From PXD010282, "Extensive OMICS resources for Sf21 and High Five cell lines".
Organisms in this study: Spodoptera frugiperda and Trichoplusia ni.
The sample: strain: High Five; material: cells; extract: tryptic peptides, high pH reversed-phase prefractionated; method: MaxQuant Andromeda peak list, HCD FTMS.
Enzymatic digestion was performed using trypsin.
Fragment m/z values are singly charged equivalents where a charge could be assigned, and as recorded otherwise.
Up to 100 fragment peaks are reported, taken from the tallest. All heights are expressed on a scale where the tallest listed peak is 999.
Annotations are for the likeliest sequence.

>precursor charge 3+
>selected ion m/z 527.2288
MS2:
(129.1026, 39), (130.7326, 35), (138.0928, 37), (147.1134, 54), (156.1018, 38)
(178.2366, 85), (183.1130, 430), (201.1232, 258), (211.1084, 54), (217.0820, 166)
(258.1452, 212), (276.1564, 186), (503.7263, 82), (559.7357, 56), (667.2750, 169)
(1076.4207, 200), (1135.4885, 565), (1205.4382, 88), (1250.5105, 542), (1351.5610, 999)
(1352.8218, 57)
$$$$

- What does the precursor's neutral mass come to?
  A neutral mass of 1578.665 Da follows from (m/z − 1.00728) × 3.

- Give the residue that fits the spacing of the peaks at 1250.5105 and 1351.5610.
  A gap of 101.0505 fits threonine (T), residue mass 101.0477.

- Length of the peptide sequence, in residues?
  It has 13 residues.

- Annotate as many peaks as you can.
  147.1134 -> y1 +K | 276.1564 -> y2 +E | 503.7263 -> y8(2+) | 1135.4885 -> y9 +E | 1250.5105 -> y10 +D | 1351.5610 -> y11 +T | 129.1026 -> y1-18 | 258.1452 -> y2-18 | 559.7357 -> y9-17(2+) | 667.2750 -> y11-18(2+) | 211.1084 -> b2-18 | 201.1232 -> a2 | 217.0820 -> int(TD)

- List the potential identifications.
  EVTDEERDQSDEK
Chance of being right: 99%

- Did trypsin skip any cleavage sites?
  1 missed: after R7.

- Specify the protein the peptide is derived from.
  Heat shock protein 70 cognate-interacting protein-like protein (A0A5Q0TYX2, Spodoptera frugiperda), residues 114 to 126 (shared; other genes: 3).